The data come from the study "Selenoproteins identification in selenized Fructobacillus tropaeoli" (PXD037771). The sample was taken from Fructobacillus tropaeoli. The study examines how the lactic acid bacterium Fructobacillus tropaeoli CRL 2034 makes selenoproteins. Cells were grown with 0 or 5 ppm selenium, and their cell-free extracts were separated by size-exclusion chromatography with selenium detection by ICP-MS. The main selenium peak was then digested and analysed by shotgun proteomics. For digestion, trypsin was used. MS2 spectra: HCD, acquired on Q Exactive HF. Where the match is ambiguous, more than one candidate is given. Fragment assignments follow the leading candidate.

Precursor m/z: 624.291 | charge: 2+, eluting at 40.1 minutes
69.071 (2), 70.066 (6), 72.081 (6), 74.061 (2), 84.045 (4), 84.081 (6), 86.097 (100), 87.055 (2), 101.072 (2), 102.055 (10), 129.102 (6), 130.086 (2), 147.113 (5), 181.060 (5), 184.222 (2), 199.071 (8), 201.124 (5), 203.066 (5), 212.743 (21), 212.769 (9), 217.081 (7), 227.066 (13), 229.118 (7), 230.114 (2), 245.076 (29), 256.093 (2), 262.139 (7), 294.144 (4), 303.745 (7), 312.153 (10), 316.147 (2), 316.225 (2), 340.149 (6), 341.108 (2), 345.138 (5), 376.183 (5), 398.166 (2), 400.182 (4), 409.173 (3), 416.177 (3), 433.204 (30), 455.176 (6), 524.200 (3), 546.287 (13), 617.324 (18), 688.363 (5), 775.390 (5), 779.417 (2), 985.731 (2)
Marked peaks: imm. E-H2O 84.045, imm. K-NH3 84.081, imm. L/I 86.097, imm. N 87.055, a1 102.055, y1-H2O 129.102, y1-NH3 130.086, y1 147.113, internal DI-CO 201.124, internal DS 203.066, a2 217.081, b2-H2O 227.066, internal DI 229.118, internal SAA 230.114, b2 245.076, y2 262.139, internal IDS 316.147, b3-H2O 340.149, internal DSAA 345.138, y3 376.183, internal LGND 400.182, y4-NH3 416.177, y4 433.204, b4-H2O 455.176, y5 546.287, y6 617.324, y7 688.363, y8 775.390
Candidate: EDIDSAALGNDK
Est. probability: 0.99
Modified residues: none | Calculated monoisotopic mass: 1246.5677 Da | Share of listed intensity explained: 75% | Bonds covered: 9 of 11 | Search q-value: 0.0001 | Residues the ladder does not order: E1-D2, I3-D4